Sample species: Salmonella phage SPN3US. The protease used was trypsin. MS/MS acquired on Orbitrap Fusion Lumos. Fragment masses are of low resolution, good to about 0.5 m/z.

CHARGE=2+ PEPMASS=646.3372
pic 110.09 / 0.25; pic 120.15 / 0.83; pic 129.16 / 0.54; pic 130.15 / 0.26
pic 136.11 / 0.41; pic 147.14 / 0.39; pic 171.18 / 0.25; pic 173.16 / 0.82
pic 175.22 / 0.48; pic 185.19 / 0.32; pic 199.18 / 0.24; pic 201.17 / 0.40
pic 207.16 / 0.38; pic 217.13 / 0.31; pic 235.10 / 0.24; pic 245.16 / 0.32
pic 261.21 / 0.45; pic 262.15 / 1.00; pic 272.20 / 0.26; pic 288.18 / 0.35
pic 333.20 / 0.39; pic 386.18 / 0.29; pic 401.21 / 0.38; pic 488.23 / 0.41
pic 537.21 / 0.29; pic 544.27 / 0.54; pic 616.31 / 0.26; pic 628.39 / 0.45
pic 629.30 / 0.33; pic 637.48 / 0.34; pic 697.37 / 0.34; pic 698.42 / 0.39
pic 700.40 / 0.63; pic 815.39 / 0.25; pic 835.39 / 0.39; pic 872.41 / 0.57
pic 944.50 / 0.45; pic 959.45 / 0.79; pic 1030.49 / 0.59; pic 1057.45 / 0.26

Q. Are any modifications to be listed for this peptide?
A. Yes. Modification(s): oxidation on M3.

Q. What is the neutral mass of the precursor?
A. 1290.660 Da, the result of (m/z minus 1.00728) times 2.

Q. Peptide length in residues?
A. 11 residues long.

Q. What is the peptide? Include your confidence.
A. SLM(ox)TNLQNLNK, 99%

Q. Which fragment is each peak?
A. 129.16 [y1-H2O]; 147.14 [y1]; 173.16 [a2]; 201.17 [b2]; 261.21 [y2]; 488.23 [y4]; 537.21 [y9-H2O²⁺]; 616.31 [y5]; 637.48 [precursor-H2O²⁺]; 944.50 [y8]

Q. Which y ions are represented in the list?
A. y1, y2, y4, y5 and y8.

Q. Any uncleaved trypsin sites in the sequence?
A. No missed cleavages.

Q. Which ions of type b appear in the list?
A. b2.

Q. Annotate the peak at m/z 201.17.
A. m/z 201.17 represents b2, namely the first 2 residues (SL), charge 1+.